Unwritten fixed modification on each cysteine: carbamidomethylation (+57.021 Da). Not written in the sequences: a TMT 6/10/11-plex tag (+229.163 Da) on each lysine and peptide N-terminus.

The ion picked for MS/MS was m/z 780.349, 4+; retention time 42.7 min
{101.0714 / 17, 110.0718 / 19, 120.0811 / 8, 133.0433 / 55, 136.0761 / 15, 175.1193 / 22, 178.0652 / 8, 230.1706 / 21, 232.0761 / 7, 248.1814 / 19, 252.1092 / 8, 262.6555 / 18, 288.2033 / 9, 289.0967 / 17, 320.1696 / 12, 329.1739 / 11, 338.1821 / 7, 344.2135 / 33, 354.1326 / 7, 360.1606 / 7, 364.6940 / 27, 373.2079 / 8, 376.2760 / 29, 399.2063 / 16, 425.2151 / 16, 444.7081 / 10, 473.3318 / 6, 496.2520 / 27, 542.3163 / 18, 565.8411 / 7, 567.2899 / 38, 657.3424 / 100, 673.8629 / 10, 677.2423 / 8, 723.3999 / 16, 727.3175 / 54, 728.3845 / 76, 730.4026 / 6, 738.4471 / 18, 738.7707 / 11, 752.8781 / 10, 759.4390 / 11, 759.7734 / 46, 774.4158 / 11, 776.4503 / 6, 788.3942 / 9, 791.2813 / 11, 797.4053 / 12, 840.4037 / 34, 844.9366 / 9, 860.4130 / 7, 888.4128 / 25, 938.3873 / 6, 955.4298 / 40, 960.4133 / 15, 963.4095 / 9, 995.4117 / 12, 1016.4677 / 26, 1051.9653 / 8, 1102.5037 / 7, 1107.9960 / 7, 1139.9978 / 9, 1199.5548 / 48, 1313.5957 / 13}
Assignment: NPTDACQLNYDM[Oxidation]HNPFDICAASYR
Chance of being right: 95%
Calculated monoisotopic mass: 3117.3582 Da
Bonds covered: 19 of 23
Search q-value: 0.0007
Protein's organism: Rattus norvegicus
Explained peaks: 657.3424 = b4, 728.3845 = b5, 133.0433 = imm(C(cam)), 727.3175 = y6, 1199.5548 = y10, 955.4298 = y8, 567.2899 = y5, 840.4037 = y7, 344.2135 = b1, 496.2520 = y4, 1016.4677 = b7, 888.4128 = b6, 175.1193 = y1, 230.1706 = whole tag, 110.0718 = imm(H), 542.3163 = b3, 101.0714 = imm(Q), 289.0967 = int. CQ, 425.2151 = y3, 960.4133 = b14 2+, 136.0761 = imm(Y), 1313.5957 = y11, 320.1696 = y2-H2O, 995.4117 = y16 2+, 1139.9978 = b17 2+, 1051.9653 = y17 2+, 252.1092 = int. HN, 120.0811 = imm(F), 232.0761 = int. AC, 338.1821 = y2, 1102.5037 = y9, 860.4130 = a6, 938.3873 = y15 2+

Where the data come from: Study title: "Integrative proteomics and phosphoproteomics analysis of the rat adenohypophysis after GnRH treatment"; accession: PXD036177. The sample was obtained from Rattus norvegicus. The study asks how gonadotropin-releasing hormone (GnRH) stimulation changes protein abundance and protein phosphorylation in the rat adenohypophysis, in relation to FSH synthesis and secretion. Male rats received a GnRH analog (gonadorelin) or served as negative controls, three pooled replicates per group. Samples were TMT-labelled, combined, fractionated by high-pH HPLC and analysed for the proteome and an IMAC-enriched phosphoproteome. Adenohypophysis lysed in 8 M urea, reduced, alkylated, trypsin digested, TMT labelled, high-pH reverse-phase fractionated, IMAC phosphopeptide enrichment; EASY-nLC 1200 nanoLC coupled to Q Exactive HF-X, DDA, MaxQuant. Recorded for this sample: material: adenohypophysis; multiplexed conditions: negative control and GnRH (gonadorelin) treated. The proteins were cleaved with trypsin. Fragmented using HCD.